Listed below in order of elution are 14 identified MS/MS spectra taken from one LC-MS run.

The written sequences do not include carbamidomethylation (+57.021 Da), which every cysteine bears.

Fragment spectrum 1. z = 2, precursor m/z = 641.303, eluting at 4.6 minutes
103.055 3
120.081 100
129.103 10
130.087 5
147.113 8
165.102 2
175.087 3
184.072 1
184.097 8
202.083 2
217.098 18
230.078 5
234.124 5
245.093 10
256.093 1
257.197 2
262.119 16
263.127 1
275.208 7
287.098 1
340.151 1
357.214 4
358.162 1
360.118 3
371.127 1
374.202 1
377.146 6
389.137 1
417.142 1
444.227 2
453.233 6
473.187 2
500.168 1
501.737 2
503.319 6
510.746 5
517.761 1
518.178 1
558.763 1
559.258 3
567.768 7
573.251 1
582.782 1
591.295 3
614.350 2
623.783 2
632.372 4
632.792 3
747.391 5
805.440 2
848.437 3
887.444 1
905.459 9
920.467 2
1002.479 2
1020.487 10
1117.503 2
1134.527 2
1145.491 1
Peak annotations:
imm(F): 120.08
y1-H2O+: 129.10
y1-NH3+: 130.09
y1+: 147.11
internal ND-CO: 202.08
internal ND: 230.08
a2+: 234.12
b2-NH3+: 245.09
y2-H2O+: 257.20
b2+: 262.12
y2+: 275.21
internal NDG: 287.10
internal EK[+100.0160]-H2O: 340.15
internal K[+100.0160]K: 357.21
internal EK[+100.0160]: 358.16
b3-NH3+: 360.12
y5++: 374.20
b3+: 377.15
b4-NH3+: 417.14
y7-H2O++: 444.23
y7++: 453.23
internal DEK[+100.0160]: 473.19
y8-H2O++: 501.74
y3+: 503.32
y8++: 510.75
y9-H2O++: 558.76
y9-NH3++: 559.26
y9++: 567.77
y4-H2O+: 614.35
parent-NH3++: 632.79
y5+: 747.39
y6+: 848.44
y7-H2O+: 887.44
y7+: 905.46
y8-H2O+: 1002.48
y8+: 1020.49
y9-NH3+: 1117.50
y9+: 1134.53
Candidates, best first:
1) FNDGTDEK[+100.0160]KK [probable, 95%]
Molecular formula: C54H84N14O22
Monoisotopic mass: 1280.5885 Da
Bonds covered: 8 of 9
Protein's organism: Mus musculus

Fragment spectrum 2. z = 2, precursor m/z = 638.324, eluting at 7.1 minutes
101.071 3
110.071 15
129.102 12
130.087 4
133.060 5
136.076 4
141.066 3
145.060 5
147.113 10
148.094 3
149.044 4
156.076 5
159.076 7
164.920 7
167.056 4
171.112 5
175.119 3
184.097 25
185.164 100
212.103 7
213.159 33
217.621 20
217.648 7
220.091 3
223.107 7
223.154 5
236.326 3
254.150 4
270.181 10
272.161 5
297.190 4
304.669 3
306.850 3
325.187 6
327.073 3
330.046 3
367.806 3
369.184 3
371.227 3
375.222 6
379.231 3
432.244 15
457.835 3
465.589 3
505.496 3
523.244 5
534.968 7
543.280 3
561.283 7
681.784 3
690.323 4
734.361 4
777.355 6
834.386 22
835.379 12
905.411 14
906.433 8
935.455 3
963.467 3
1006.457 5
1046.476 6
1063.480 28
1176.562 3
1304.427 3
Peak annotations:
y1-H2O+: 129.10
y1-NH3+: 130.09
internal GT-H2O: 141.07
internal GS: 145.06
y1+: 147.11
internal GT: 159.08
internal LG: 171.11
a2+: 185.16
b2+: 213.16
internal LGT-H2O: 254.15
b3+: 270.18
internal LGT: 272.16
b4+: 371.23
y2+: 375.22
y3+: 432.24
y10-H2O++: 523.24
y4-H2O+: 543.28
y4+: 561.28
y5+: 690.32
y6+: 777.36
y7+: 834.39
y8+: 905.41
y9+: 1006.46
y10-NH3+: 1046.48
y10+: 1063.48
y11+: 1176.56
Candidates, best first:
1) VLGTAGSEEGK[+100.0160]K [secure, 99%]
Molecular formula: C53H90N14O22
Monoisotopic mass: 1274.6354 Da
Bonds covered: 11 of 11
Protein's organism: Mus musculus

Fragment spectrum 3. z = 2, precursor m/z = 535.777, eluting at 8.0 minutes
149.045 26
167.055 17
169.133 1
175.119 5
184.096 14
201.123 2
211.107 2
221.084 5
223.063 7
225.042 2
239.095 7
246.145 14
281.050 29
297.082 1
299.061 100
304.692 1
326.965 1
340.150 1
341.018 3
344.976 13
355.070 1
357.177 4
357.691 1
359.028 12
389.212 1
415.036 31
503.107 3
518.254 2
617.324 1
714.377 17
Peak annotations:
y1+: 175.12
a1+: 201.12
b2-NH3+: 340.15
b2+: 357.18
y6++: 357.69
y3+: 389.21
y4+: 518.25
y5+: 617.32
y6+: 714.38
Candidates, best first:
1) K[+100.0160]QPVEVDR [probable, 90%]
Molecular formula: C45H75N13O17
Monoisotopic mass: 1069.5404 Da
Bonds covered: 5 of 7
Protein's organism: Mus musculus

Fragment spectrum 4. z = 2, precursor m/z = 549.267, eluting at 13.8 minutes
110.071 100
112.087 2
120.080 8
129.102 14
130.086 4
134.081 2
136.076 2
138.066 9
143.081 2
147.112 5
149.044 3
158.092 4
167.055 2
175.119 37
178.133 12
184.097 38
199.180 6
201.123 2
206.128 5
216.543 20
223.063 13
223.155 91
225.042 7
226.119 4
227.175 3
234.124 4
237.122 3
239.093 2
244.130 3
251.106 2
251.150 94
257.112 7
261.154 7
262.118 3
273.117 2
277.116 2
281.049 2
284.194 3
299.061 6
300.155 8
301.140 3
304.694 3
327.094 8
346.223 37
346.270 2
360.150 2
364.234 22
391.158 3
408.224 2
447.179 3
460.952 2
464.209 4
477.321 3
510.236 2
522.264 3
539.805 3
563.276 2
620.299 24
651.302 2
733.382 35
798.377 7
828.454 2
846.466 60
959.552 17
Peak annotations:
imm(F): 120.08
y1-H2O+: 129.10
y1-NH3+: 130.09
y1+: 147.11
y2-NH3+: 244.13
y2+: 261.15
b2+: 300.16
y3+: 408.22
y4+: 522.26
y5+: 651.30
y6+: 798.38
Candidates, best first:
1) AK[+100.0160]FENFNK [probable, 90%]
Molecular formula: C50H72N12O16
Monoisotopic mass: 1096.5189 Da
Bonds covered: 6 of 7
Protein's organism: Mus musculus
Probable second peptide in the scan: HLIIGVSSDR, 2+, precursor 548.81. Ions: y1+ 175.12, b2+ 251.15, b3+ 364.23, y4+ 464.21, y5+ 563.28, y6+ 620.30, y7+ 733.38, y8+ 846.47, y9+ 959.55

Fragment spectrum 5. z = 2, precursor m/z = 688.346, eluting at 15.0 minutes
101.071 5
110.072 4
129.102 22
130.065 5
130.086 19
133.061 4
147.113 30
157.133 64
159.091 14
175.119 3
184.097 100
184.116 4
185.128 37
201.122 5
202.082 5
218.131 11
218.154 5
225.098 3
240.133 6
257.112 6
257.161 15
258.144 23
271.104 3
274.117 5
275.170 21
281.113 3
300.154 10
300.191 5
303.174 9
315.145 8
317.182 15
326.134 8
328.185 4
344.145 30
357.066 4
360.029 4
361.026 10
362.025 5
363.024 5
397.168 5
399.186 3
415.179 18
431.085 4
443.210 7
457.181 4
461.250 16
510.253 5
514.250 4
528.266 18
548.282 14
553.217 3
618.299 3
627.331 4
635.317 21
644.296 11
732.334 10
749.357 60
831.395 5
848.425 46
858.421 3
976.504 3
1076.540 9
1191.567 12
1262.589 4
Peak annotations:
imm(Q): 101.07
y1-H2O+: 129.10
y1-NH3+: 130.09
y1+: 147.11
a2+: 157.13
imm(W): 159.09
b2+: 185.13
internal NS: 202.08
y2-H2O+: 257.16
y2-NH3+: 258.14
internal SW: 274.12
y2+: 275.17
b3+: 300.15
internal K[+100.0160]V-CO: 300.19
internal WQ: 315.15
internal K[+100.0160]V: 328.19
internal DK[+100.0160]: 344.15
internal ADK[+100.0160]: 415.18
internal DK[+100.0160]V: 443.21
y3+: 461.25
b4-H2O+: 510.25
internal ADK[+100.0160]V: 514.25
b4+: 528.27
y4+: 548.28
b5+: 627.33
y5+: 635.32
y6-NH3+: 732.33
y6+: 749.36
y7-NH3+: 831.40
y7+: 848.43
y8+: 1076.54
y9+: 1191.57
y10+: 1262.59
Candidates, best first:
1) LADK[+100.0160]VNSSWQK [secure, 99%]
Molecular formula: C60H94N16O21
Monoisotopic mass: 1374.6779 Da
Bonds covered: 10 of 10
Protein's organism: Mus musculus

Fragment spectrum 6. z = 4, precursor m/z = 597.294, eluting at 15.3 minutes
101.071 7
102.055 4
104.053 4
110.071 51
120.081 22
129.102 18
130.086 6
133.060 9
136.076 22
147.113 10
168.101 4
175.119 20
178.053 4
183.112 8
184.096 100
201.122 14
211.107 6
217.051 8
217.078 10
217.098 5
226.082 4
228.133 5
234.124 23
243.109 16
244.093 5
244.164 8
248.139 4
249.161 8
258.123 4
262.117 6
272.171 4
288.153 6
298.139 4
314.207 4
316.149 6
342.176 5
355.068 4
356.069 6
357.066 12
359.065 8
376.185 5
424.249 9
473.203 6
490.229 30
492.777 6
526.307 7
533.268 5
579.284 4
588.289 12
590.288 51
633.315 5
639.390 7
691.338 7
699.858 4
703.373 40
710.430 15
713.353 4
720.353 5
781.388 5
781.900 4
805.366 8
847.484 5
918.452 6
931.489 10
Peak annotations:
imm(H): 110.07
imm(Y): 136.08
y1+: 175.12
a1+: 201.12
a2+: 288.15
b2-H2O+: 298.14
b2+: 316.15
y7++: 424.25
y8++: 492.78
y4+: 526.31
y5+: 639.39
y12++: 699.86
y6+: 710.43
y13++: 781.39
y7+: 847.48
Candidates, best first:
1) K[+100.0160]SGVTDHYALDDHHALHLTR [probable, 90%]
Molecular formula: C103H156N32O34
Monoisotopic mass: 2385.1462 Da
Bonds covered: 9 of 19
Protein's organism: Mus musculus

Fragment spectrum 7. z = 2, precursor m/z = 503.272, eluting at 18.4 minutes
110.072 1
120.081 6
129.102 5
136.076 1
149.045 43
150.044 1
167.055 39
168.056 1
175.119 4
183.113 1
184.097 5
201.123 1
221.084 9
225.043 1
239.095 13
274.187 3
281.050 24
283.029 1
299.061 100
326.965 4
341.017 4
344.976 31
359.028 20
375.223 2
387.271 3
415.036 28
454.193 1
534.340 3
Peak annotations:
imm(F): 120.08
y1+: 175.12
y2+: 274.19
y3+: 387.27
b3-H2O+: 454.19
y4+: 534.34
Candidates, best first:
1) ENK[+100.0160]FIVR [probable, 90%]
Molecular formula: C45H72N12O14
Monoisotopic mass: 1004.5291 Da
Bonds covered: 4 of 6

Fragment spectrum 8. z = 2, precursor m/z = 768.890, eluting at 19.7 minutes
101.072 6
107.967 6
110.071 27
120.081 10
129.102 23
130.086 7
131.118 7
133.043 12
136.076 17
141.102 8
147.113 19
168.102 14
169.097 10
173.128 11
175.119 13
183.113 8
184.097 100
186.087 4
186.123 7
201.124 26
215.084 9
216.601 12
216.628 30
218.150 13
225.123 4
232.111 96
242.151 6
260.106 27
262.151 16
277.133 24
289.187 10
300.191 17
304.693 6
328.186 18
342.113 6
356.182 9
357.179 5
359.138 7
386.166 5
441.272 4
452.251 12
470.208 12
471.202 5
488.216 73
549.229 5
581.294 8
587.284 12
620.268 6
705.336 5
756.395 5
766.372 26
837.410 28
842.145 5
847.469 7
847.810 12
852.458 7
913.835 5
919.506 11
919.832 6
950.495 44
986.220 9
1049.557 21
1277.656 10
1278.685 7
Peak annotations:
imm(Q): 101.07
y1-H2O+: 129.10
y1-NH3+: 130.09
a1+: 133.04
imm(Y): 136.08
y1+: 147.11
internal GQ: 186.09
y2-NH3+: 201.12
y2+: 218.15
a2+: 232.11
internal LAG: 242.15
b2+: 260.11
y3+: 289.19
internal VK[+100.0160]-CO: 300.19
internal VK[+100.0160]: 328.19
internal AGQE: 386.17
internal K[+100.0160]VL: 441.27
y4+: 452.25
b3-H2O+: 470.21
b3+: 488.22
y5+: 581.29
b4+: 587.28
y7+: 766.37
y8+: 837.41
y9+: 950.50
y10+: 1049.56
Candidates, best first:
1) CVK[+100.0160]VLAGQEYAAK [secure, 99%]
Molecular formula: C67H109N17O22S
Monoisotopic mass: 1535.7654 Da
Bonds covered: 10 of 12
Protein's organism: Mus musculus

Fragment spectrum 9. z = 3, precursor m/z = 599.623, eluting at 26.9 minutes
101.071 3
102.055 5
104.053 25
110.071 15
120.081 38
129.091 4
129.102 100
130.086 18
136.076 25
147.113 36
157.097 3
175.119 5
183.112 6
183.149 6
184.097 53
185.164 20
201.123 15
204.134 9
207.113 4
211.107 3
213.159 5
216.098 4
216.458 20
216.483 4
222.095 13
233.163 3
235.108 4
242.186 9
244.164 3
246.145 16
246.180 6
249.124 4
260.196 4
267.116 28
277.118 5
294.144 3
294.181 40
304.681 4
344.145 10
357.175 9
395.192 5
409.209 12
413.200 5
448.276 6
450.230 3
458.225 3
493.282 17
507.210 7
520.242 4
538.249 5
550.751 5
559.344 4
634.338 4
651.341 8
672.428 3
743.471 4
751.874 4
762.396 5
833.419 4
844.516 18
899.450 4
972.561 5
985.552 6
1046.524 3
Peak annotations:
imm(Q): 101.07
imm(M): 104.05
imm(H): 110.07
imm(F): 120.08
y1-H2O+: 129.10
y1-NH3+: 130.09
imm(Y): 136.08
y1+: 147.11
y2-H2O+: 242.19
y2+: 260.20
a2+: 267.12
y4+: 448.28
y8++: 450.23
internal YDK[+100.0160]: 507.21
y6+: 634.34
y12++: 751.87
y7+: 762.40
y8+: 899.45
y9+: 1046.52
Candidates, best first:
1) MYDK[+100.0160]IFHQADTSLK [secure, 99%]
Molecular formula: C80H121N19O26S
Monoisotopic mass: 1795.8451 Da
Bonds covered: 8 of 13
Protein's organism: Mus musculus

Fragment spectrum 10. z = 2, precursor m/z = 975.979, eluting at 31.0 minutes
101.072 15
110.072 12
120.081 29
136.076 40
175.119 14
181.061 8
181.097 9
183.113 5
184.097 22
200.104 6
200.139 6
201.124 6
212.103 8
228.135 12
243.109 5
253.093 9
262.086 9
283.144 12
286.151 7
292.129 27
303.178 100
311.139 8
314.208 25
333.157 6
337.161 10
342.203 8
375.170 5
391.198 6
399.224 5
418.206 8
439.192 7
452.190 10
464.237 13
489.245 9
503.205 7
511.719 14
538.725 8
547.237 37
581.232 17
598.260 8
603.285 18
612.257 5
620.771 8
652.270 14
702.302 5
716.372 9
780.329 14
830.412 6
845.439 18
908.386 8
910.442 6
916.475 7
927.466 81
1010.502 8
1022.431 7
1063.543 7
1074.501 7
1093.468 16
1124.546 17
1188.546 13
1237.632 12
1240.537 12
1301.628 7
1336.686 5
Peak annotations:
imm(F): 120.08
a1+: 201.12
a2+: 314.21
b2+: 342.20
b3+: 399.22
y4+: 464.24
y8+: 845.44
y9+: 916.48
y10+: 1063.54
Candidates, best first:
1) K[+100.0160]LGESCIFAPANVTSEK [probable, 90%]
Molecular formula: C84H135N21O30S
Monoisotopic mass: 1949.9404 Da
Bonds covered: 6 of 16
Protein's organism: Mus musculus

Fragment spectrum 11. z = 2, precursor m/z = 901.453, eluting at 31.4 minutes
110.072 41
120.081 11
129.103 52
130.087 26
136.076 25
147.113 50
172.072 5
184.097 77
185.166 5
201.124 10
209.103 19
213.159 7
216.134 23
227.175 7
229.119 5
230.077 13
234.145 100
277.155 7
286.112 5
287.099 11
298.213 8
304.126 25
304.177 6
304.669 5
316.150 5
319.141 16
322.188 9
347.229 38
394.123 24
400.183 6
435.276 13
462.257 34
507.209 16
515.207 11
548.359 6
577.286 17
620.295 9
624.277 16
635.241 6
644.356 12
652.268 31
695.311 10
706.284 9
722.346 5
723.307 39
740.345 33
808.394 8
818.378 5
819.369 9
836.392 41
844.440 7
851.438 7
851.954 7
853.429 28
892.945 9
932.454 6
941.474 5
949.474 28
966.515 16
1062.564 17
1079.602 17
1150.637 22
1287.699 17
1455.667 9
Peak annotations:
imm(H): 110.07
y1-H2O+: 129.10
y1-NH3+: 130.09
imm(Y): 136.08
y1+: 147.11
internal NG: 172.07
internal LS: 201.12
internal HA: 209.10
y2-H2O+: 216.13
internal LI: 227.18
internal DL: 229.12
b2+: 230.08
y2+: 234.15
internal IY: 277.16
b3+: 287.10
internal ALI: 298.21
internal DLS: 316.15
internal HAL: 322.19
y3+: 347.23
internal YDD: 394.12
internal NGK[+100.0160]: 400.18
y4+: 462.26
internal IYDD: 507.21
b4+: 515.21
y5+: 577.29
a5+: 624.28
b5-NH3+: 635.24
y11++: 644.36
b5+: 652.27
a6+: 695.31
b6-NH3+: 706.28
y6-H2O+: 722.35
b6+: 723.31
y6+: 740.35
a7+: 808.39
b7-H2O+: 818.38
b7-NH3+: 819.37
b7+: 836.39
y7+: 853.43
parent-NH3++: 892.95
b8-NH3+: 932.45
b8+: 949.47
y8+: 966.52
b9+: 1062.56
y9+: 1079.60
y10+: 1150.64
y11+: 1287.70
b12+: 1455.67
Candidates, best first:
1) DNGK[+100.0160]HALIIYDDLSK [secure, 99%]
Molecular formula: C79H124N20O28
Monoisotopic mass: 1800.8894 Da
Bonds covered: 13 of 14
Protein's organism: Mus musculus

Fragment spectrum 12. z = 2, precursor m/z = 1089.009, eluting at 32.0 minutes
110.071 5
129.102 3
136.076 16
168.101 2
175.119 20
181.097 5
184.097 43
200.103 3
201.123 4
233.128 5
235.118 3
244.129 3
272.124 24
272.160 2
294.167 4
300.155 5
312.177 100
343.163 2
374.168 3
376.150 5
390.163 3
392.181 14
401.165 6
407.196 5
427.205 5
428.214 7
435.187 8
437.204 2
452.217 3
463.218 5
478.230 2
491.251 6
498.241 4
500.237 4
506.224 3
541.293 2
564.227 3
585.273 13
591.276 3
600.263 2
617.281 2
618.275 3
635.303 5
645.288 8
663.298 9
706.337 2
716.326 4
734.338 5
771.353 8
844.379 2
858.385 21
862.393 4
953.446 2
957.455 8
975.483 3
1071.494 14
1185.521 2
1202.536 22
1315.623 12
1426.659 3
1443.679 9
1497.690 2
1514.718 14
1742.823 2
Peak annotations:
imm(H): 110.07
imm(Y): 136.08
y1+: 175.12
internal AQ: 200.10
a3+: 244.13
b3+: 272.12
internal K[+100.0160]A-CO: 272.16
y2-H2O+: 294.17
internal K[+100.0160]A: 300.16
y2+: 312.18
internal YK[+100.0160]: 392.18
a4+: 407.20
y3+: 427.21
internal K[+100.0160]AQ: 428.21
b4+: 435.19
internal YK[+100.0160]A: 463.22
internal VYK[+100.0160]: 491.25
y4+: 498.24
y5+: 585.27
internal YK[+100.0160]AQ: 591.28
a5+: 635.30
b5-H2O+: 645.29
b5+: 663.30
a6+: 706.34
b6-H2O+: 716.33
b6+: 734.34
y6+: 771.35
b7-H2O+: 844.38
y7+: 858.39
b7+: 862.39
y15++: 953.45
y8+: 957.46
b8+: 975.48
y9+: 1071.49
y10+: 1202.54
y11+: 1315.62
y12-NH3+: 1426.66
y12+: 1443.68
y13-NH3+: 1497.69
y13+: 1514.72
y14+: 1742.82
Candidates, best first:
1) GDVYK[+100.0160]AQIMNVSWSADHR [secure, 99%]
Molecular formula: C94H141N27O31S
Monoisotopic mass: 2176.0008 Da
Bonds covered: 15 of 17
Protein's organism: Mus musculus

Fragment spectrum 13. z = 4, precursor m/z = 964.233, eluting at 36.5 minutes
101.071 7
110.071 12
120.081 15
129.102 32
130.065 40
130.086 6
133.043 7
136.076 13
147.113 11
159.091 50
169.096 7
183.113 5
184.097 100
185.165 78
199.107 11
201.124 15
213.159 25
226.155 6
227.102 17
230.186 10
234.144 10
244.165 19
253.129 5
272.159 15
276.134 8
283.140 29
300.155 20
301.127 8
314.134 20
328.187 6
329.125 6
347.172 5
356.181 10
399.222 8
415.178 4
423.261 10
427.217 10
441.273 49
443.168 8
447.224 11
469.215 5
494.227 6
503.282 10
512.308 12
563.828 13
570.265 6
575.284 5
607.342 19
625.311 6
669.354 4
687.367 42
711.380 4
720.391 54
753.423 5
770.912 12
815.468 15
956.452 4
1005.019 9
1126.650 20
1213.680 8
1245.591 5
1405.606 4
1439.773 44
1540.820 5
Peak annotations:
imm(Q): 101.07
imm(H): 110.07
imm(F): 120.08
y1-H2O+: 129.10
y1-NH3+: 130.09
imm(C(cam)): 133.04
y1+: 147.11
imm(W): 159.09
internal PA: 169.10
a2+: 185.17
internal TP: 199.11
b2+: 213.16
internal KP: 226.16
internal PE: 227.10
y2+: 234.14
internal K[+100.0160]A-CO: 272.16
internal FQ: 276.13
internal PAN: 283.14
internal K[+100.0160]A: 300.16
internal NW: 301.13
internal PES: 314.13
internal VK[+100.0160]: 328.19
internal CPA: 329.13
internal AFQ: 347.17
internal VK[+100.0160]A: 399.22
b3-H2O+: 423.26
b3+: 441.27
internal CPAN: 443.17
internal K[+100.0160]AF: 447.22
y5+: 503.28
b4+: 512.31
y11++: 563.83
internal PANWT: 570.27
internal K[+100.0160]AFQ: 575.28
y12++: 607.34
y7-H2O+: 669.35
y7+: 687.37
y14-H2O++: 711.38
y14++: 720.39
y15++: 770.91
y8+: 815.47
y19++: 1005.02
y11+: 1126.65
y12+: 1213.68
y14+: 1439.77
y15+: 1540.82
Candidates, best first:
1) LVK[+100.0160]AFQFVETHGEVCPANWTPESPTIKPSPTASK [probable, 90%]
Molecular formula: C174H265N43O54S
Monoisotopic mass: 3852.9033 Da
Bonds covered: 13 of 33

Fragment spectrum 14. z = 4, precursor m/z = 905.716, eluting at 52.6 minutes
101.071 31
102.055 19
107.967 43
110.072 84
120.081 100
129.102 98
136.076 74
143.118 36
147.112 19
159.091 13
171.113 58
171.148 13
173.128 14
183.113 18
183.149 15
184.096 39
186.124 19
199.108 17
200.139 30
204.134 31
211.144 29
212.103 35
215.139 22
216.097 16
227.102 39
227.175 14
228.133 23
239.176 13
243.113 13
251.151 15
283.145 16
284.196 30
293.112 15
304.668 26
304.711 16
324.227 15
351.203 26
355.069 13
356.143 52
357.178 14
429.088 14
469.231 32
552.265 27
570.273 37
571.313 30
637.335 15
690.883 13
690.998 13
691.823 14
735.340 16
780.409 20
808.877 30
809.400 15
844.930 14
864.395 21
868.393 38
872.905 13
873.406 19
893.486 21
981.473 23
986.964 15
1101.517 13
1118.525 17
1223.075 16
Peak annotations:
imm(Q): 101.07
imm(E): 102.06
imm(H): 110.07
imm(F): 120.08
y1-H2O+: 129.10
imm(Y): 136.08
a2+: 143.12
y1+: 147.11
b2+: 171.11
y2-H2O+: 186.12
y2+: 204.13
internal GAS: 216.10
b3+: 284.20
internal LLP: 324.23
y3+: 351.20
internal PEE: 356.14
internal PEELT: 570.27
y7+: 637.34
y13++: 691.82
y14++: 735.34
y15++: 808.88
y16-NH3++: 864.40
y9+: 868.39
y16++: 872.91
y16++ M+1: 873.41
y10+: 981.47
y17++: 986.96
y19++: 1101.52
y11+: 1118.53
Candidates, best first:
1) GLLPEELTPLILETQK[+100.0160]QFSYTHICAGASAFGK [probable, 90%]
Molecular formula: C164H255N39O51S
Monoisotopic mass: 3618.8280 Da
Bonds covered: 15 of 31
Protein's organism: Mus musculus

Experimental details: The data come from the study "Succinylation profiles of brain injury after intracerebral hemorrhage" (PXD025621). Source organism: Mus musculus. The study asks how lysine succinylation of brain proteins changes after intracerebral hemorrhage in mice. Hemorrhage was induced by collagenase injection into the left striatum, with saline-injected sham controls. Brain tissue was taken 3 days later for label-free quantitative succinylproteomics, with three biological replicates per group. The sample: strain: C57BL/6; material: brain tissue; treatment: sham (saline injection); time: 3 days after surgery; extract: succinyllysine-enriched peptides. The enzyme used for digestion was trypsin. Measured on Q Exactive HF (HCD).